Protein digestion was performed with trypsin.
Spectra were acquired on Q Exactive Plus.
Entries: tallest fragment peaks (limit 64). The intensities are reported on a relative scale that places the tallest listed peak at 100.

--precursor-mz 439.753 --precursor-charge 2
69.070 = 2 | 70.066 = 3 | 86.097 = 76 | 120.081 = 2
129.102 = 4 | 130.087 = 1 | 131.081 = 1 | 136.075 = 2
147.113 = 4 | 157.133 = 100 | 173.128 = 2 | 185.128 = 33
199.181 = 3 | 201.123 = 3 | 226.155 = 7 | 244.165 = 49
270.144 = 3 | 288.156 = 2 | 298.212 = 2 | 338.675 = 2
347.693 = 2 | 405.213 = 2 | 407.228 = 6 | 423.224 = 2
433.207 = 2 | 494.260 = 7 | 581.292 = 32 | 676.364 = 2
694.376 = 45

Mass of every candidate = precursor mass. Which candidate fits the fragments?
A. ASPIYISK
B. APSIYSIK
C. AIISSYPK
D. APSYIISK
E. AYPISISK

AIISSYPK, choice C. Tally of matched b and y ions: 1 for A, 1 for B, 9 for C, 1 for D and 1 for E.

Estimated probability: 99%
Fragment ions:
| m/z | ion |
|---|---|
| 147.11 | y1 +K |
| 244.17 | y2 +P |
| 407.23 | y3 +Y |
| 494.26 | y4 +S |
| 581.29 | y5 +S |
| 694.38 | y6 +I |
| 347.69 | y6++ |
| 185.13 | b2 +AI |
| 298.21 | b3 +I |
| 129.10 | y1-H2O |
| 130.09 | y1-NH3 |
| 226.16 | y2-H2O |
| 676.36 | y6-H2O |
| 157.13 | a2 |
| 173.13 | int. IS-CO |
| 201.12 | int. IS |
| 270.14 | int. ISS-H2O |
| 288.16 | int. ISS |
| 70.07 | imm P |
| 86.10 | imm L/I |
| 136.08 | imm Y |